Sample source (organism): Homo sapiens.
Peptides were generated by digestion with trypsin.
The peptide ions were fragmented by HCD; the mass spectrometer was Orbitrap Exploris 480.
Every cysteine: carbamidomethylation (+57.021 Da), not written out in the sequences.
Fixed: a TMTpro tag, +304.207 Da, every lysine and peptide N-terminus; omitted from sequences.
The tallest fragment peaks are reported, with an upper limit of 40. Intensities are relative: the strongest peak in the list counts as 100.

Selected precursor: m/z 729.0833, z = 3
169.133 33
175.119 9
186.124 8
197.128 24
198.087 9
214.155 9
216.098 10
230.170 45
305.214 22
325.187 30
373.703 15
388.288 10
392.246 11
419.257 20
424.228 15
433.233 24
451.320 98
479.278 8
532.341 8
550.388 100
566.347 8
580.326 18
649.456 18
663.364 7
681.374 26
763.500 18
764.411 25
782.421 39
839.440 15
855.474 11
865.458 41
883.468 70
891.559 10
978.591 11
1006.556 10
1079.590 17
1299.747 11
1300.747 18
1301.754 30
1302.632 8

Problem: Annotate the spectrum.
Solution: 451.320 is y1 +K, 550.388 is y2 +V, 649.456 is y3 +V, 763.500 is y4 +N, 891.559 is y6 +GA, 978.591 is y7 +S, 392.246 is b1 +S, 479.278 is b2 +S, 580.326 is b3 +T, 681.374 is b4 +T, 782.421 is b5 +T, 883.468 is b6 +T, 1079.590 is b8 +PV, 663.364 is b4-18, 764.411 is b5-18, 865.458 is b6-18, 855.474 is a6, 169.133 is int. PV-28, 197.128 is int. PV, 198.087 is int. QS-18, 216.098 is int. QS, 325.187 is int. PVQ, 305.214 is intact tag

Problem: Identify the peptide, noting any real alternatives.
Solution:
1) SSTTTTPVQSGANVVK - very strong

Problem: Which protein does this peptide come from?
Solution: Transcription factor Sp2 (SP2, Q02086), residues 187 to 202.